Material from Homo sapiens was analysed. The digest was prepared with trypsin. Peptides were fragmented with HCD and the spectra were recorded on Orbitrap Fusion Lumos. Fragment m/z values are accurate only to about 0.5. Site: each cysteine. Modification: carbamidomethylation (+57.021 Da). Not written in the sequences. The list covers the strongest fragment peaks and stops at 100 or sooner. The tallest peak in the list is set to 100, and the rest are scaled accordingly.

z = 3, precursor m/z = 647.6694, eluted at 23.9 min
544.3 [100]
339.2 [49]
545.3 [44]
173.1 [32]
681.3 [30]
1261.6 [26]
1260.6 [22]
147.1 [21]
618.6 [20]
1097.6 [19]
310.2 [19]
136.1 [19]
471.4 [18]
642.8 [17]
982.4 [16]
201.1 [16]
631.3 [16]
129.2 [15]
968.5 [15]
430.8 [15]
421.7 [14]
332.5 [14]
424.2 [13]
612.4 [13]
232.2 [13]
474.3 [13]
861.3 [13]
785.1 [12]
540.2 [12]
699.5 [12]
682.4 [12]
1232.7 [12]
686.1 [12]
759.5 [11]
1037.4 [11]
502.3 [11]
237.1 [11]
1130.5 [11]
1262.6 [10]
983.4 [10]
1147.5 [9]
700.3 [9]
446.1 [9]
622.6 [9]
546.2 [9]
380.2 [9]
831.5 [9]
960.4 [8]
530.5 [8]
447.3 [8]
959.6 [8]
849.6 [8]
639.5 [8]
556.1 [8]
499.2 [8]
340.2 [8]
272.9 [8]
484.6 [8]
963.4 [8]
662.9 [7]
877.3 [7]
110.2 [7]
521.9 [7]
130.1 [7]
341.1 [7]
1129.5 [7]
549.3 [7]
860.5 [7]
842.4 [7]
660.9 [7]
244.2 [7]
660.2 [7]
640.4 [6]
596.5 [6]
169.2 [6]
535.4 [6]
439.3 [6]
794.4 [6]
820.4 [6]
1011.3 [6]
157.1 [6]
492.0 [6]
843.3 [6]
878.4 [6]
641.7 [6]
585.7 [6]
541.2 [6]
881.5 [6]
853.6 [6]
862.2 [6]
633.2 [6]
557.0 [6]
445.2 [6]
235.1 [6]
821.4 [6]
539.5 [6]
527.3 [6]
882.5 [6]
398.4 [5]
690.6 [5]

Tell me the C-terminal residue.
Arginine (R).

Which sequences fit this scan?
RPAYGDVTVTSLHPGGSAR, 0.99

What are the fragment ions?
129.2: a1
136.1: Y immonium
157.1: y1-H2O
237.1: b2-NH3
380.2: b7²⁺
430.8: b8²⁺
471.4: b9-H2O²⁺
492.0: y10²⁺
544.3: y6
631.3: b12²⁺
660.2: b6
681.3: y7
682.4: y7+i
699.5: b13²⁺
759.5: b7
794.4: y8
842.4: b8-H2O
860.5: b8
881.5: y9
959.6: b9
982.4: y10
983.4: y10+i
1129.5: b11-H2O
1130.5: b11-NH3
1147.5: b11
1260.6: b12

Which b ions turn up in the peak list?
b6, b7, b8, b9, b11, b12 and b13.

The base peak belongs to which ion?
It is y6 at m/z 544.3: the last 6 residues (PGGSAR), charge 1+.